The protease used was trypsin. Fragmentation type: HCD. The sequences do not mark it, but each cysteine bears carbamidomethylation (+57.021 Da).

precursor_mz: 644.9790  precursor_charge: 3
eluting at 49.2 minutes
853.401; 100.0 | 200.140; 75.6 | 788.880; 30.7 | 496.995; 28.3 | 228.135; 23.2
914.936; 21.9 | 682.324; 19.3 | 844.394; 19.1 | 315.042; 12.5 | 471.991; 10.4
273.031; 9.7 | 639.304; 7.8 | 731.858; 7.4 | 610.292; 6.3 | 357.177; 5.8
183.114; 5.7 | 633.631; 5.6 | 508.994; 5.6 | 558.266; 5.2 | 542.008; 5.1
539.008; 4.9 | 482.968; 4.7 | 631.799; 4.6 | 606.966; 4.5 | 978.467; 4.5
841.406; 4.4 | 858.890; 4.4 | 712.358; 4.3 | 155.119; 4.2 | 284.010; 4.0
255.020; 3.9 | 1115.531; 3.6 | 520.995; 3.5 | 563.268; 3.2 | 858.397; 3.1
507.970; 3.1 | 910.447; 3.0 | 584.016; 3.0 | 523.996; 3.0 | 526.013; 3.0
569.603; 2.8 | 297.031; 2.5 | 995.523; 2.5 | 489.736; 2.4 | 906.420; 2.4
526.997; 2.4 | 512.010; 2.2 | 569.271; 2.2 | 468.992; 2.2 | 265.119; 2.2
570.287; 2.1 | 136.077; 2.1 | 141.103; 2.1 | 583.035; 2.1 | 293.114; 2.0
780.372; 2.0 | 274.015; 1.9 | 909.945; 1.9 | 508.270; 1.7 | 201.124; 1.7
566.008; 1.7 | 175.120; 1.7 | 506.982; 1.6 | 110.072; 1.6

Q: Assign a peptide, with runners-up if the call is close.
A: NIENVTFHHEGFFWR (prob. 99%)

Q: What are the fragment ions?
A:
| m/z | ion |
|---|---|
| 175.12 | y1 |
| 508.27 | y3 |
| 712.36 | y5 |
| 841.41 | y6 |
| 978.47 | y7 |
| 489.74 | y7++ |
| 1115.53 | y8 |
| 558.27 | y8++ |
| 631.80 | y9++ |
| 682.32 | y10++ |
| 731.86 | y11++ |
| 788.88 | y12++ |
| 853.40 | y13++ |
| 569.27 | y13+++ |
| 909.95 | y14++ |
| 606.97 | y14+++ |
| 228.14 | b2 |
| 357.18 | b3 |
| 570.29 | b5 |
| 780.37 | y12-NH3++ |
| 844.39 | y13-H2O++ |
| 200.14 | a2 |
| 639.30 | parent-NH3+++ |
| 183.11 | VT-H2O internal |
| 201.12 | VT internal |
| 110.07 | H immonium |
| 569.60 | y13+++ M+1 |
| 910.45 | y14++ M+1 |